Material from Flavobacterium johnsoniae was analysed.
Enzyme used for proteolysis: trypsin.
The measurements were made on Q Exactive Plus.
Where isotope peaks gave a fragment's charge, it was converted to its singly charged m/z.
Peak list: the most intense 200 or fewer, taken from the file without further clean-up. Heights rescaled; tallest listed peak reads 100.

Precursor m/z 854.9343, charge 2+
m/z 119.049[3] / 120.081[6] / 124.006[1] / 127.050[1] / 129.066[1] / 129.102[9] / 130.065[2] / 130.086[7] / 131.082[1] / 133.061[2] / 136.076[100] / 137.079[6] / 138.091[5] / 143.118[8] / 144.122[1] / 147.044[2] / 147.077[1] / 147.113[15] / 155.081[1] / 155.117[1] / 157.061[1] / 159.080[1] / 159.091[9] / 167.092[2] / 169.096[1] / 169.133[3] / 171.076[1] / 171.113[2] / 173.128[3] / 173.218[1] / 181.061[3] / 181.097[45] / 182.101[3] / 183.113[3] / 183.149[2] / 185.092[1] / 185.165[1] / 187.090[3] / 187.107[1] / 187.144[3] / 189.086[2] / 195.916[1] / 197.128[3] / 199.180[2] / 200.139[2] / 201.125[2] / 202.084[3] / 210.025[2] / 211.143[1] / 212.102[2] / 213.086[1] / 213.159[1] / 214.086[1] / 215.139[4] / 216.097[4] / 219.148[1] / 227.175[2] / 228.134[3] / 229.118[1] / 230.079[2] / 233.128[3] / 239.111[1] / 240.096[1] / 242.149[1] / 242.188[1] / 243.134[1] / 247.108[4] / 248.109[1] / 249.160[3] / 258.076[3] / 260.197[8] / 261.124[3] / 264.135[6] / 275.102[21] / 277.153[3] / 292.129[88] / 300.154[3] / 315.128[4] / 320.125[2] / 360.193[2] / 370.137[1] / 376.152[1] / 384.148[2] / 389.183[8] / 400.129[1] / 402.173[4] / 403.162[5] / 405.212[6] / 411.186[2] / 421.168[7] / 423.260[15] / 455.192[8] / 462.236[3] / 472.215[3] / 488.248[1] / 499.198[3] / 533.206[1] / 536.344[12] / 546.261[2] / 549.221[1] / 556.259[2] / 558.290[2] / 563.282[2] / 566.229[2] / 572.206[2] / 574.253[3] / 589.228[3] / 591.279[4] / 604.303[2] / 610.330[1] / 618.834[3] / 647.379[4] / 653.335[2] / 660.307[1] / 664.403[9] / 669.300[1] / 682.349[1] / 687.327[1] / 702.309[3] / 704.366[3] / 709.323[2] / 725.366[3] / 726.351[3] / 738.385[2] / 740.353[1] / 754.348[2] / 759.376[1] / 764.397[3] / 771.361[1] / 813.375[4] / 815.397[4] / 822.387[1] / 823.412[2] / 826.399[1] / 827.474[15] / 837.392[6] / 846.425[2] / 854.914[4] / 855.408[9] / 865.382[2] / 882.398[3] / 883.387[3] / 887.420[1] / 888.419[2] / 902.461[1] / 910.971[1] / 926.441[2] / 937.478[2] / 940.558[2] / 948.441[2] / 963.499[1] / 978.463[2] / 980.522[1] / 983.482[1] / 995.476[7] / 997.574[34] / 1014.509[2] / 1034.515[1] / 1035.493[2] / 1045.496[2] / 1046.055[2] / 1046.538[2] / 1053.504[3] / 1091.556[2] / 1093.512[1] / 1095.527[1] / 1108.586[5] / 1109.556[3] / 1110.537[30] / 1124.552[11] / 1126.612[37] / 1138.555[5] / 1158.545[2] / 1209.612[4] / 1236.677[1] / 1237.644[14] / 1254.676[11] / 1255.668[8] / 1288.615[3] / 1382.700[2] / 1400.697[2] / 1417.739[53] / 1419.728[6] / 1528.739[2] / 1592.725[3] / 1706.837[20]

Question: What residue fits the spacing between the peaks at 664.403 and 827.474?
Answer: The gap comes to 163.071. The residue that fits is tyrosine (Y), residue mass 163.063.

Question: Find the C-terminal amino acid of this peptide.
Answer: Residue: lysine (K).

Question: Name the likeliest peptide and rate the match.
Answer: YQYQEGLYQLYIK, probability 0.99

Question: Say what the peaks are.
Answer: 136.076 [Y immonium] | 292.129 [b2] | 1417.739 [y11] | 1126.612 [y9] | 997.574 [y8] | 275.102 [b2-NH3] | 827.474 [y6] | 423.260 [y3] | 147.113 [y1] | 1237.644 [y10-NH3] | 536.344 [y4] | 1254.676 [y10] | 129.102 [y1-H2O] | 664.403 [y5] | 143.118 [internal GL-CO] | 260.197 [y2] | 1255.668 [y10+i] | 455.192 [b3] | 130.086 [y1-NH3] | 264.135 [a2] | 405.212 [internal LYQ] | 137.079 [Y immonium+i] | 647.379 [y5-NH3] | 315.128 [internal QEG] | 618.834 [y10-H2O(2+)] | 882.398 [b7] | 277.153 [internal LY] | 764.397 [y12-H2O(2+)] | 462.236 [internal GLYQ] | 249.160 [internal LY-CO] | 300.154 [internal EGL] | 865.382 [b7-NH3] | 1400.697 [y11-NH3] | 940.558 [y7] | 846.425 [precursor-NH3(2+)] | 171.113 [internal GL] | 566.229 [b4-NH3] | 144.122 [internal GL-CO+i] | 242.188 [y2-H2O] | 242.149 [internal QL]

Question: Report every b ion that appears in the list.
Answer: b2, b3 and b7.

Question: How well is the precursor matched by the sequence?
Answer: Against the calculated m/z of 854.9327, the error is +1.9 ppm.

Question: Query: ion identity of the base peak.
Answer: At m/z 136.076 the ion is Y immonium, which denotes the immonium ion of tyrosine.

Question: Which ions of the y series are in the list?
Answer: y1, y2, y3, y4, y5, y6, y7, y8, y9, y10 and y11.